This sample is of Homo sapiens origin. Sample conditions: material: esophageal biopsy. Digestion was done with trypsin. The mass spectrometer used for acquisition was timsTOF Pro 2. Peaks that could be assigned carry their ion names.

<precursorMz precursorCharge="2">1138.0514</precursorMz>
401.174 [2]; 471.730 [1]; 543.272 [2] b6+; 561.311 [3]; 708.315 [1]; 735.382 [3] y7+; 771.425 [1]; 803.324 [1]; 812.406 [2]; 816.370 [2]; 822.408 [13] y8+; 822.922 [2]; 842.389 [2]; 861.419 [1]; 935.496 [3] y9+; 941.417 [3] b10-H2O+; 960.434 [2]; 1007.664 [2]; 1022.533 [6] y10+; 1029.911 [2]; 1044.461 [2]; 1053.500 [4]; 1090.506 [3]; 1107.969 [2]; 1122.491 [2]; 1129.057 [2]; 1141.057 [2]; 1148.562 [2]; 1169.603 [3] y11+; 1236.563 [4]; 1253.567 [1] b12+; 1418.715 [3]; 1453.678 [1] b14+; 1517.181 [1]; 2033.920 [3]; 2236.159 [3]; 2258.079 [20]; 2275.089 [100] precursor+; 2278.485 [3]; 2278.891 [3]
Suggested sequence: AVATEANNSTFFSISSSDLVSK - 0.90
Molecular formula: C98H155N25O37
Error: -5.9 ppm
Cleavages seen: 6 of 21
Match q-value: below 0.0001
Protein: Vacuolar protein sorting-associated protein 4B (VPS4B, O75351)
Taxon: Homo sapiens